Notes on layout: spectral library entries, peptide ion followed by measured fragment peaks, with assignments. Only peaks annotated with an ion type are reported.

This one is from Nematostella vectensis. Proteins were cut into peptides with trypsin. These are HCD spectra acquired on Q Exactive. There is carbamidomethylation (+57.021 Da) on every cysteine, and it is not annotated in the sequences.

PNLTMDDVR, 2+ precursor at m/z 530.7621
86.097	20	imm L/I
175.120	16	y_1+
184.108	19	a_2+
200.141	5	int(NL-CO)
212.104	94	b_2+
228.135	11	int(NL)
274.188	100	y_2+
325.189	23	b_3+
389.216	7	y_3+
504.241	14	y_4+
635.283	32	y_5+
736.334	47	y_6+
831.408	3	y_7-H2O+
849.416	32	y_7+
963.462	27	y_8+
Estimated confidence: 0.99

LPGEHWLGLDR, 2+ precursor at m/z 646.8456
102.056	4	imm E
110.072	12	imm H
155.082	5	int(PG)
159.092	4	imm W
175.120	35	y_1+
183.150	14	a_2+
211.145	8	b_2+
250.156	5	b_3-H2O+
267.109	3	int(EH)
268.167	5	b_3+
284.125	12	int(PGE)
284.198	2	int(LGL)
290.146	3	y_2+
369.215	4	a_4+
397.210	8	b_4+
417.215	2	b_7++
421.183	7	int(PGEH)
448.741	17	y_7++
460.252	22	y_4+
504.260	4	y_8-H2O++
506.274	4	a_5+
534.269	5	b_5+
541.774	16	y_9++
573.338	27	y_5+
581.294	6	y_10-H2O++
590.301	100	y_10++
607.264	6	int(PGEHW)
637.837	15	p-H2O++
720.347	9	b_6+
759.418	33	y_6+
833.433	3	b_7+
896.476	22	y_7+
1025.517	5	y_8+
1082.537	23	y_9+
1118.559	5	b_10+
1179.590	6	y_10+
Estimated confidence: 0.99

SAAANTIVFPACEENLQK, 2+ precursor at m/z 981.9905
159.077	9	b_2+
216.098	8	int(NT)
230.114	26	b_3+
244.094	8	int(EN)
257.127	7	int(AAN)
301.152	7	b_4+
329.184	8	int(NTI)
498.231	16	b_6-H2O+
502.296	6	y_4+
516.237	17	b_6+
611.315	18	b_7-H2O+
629.327	7	b_7+
710.384	8	b_8-H2O+
711.372	8	b_8-NH3+
1071.484	7	y_9-NH3+
1088.508	100	y_9+
1235.581	63	y_10+
1334.646	63	y_11+
1447.729	20	y_12+
Estimated confidence: 0.99

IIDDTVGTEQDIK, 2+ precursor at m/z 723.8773
101.072	14	imm Q
129.103	34	y_1-H2O+
147.113	18	y_1+
199.181	100	a_2+
227.175	31	b_2+
260.197	9	y_2+
503.284	14	y_4+
790.397	65	y_7+
990.502	15	y_9+
1105.525	19	y_10+
1220.577	58	y_11+
Estimated confidence: 0.99

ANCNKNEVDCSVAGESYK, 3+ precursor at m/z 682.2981
147.113	12	y_1+
158.093	5	a_2+
159.114	5	int(SV-CO)
169.061	14	b_2-NH3+
186.088	23	b_2+
187.109	6	int(SV)
215.103	10	int(VD)
220.076	4	int(CS-CO)
244.093	4	int(NE)
248.071	6	int(CS)
274.104	4	int(GES)
275.081	7	int(NC)
276.067	8	int(DC)
310.177	12	y_2+
346.120	9	b_3+
397.209	24	y_3+
407.662	8	b_7-NH3++
416.177	11	b_7++
500.728	4	y_9++
514.712	4	b_9-NH3++
523.224	9	b_9++
526.252	5	y_4+
583.274	51	y_5+
654.312	100	y_6+
685.276	5	b_6-NH3+
702.303	6	b_6+
753.381	36	y_7+
814.318	12	b_7-NH3+
831.345	30	b_7+
840.413	37	y_8+
913.394	4	b_8-NH3+
930.407	14	b_8+
1000.444	21	y_9+
1045.439	13	b_9+
1097.453	4	y_10-H2O+
1115.472	38	y_10+
Estimated confidence: 0.99

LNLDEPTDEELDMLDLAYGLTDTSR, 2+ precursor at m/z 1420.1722
228.135	100	b_2+
245.078	15	int(DE)
314.136	13	int(PTD)
341.221	9	b_3+
358.163	17	int(LDE)
363.199	38	y_3+
439.216	11	b_4-NH3+
443.181	14	int(DEPT)
456.246	15	b_4+
472.203	19	int(NLDE)
478.229	13	y_4+
572.226	15	int(PTDEE)
579.279	55	y_5+
585.288	31	b_5+
692.360	13	y_6+
749.387	94	y_7+
895.410	10	y_8-NH3+
912.444	92	y_8+
983.488	77	y_9+
1096.563	40	y_10+
1211.593	44	y_11+
1324.661	17	y_12+
1455.721	19	y_13+
1570.752	44	y_14+
1683.832	10	y_15+
1684.848	16	y_15+ isotope
1812.900	11	y_16+
2255.022	17	y_20+
2256.038	32	y_20+ isotope
Estimated confidence: 0.99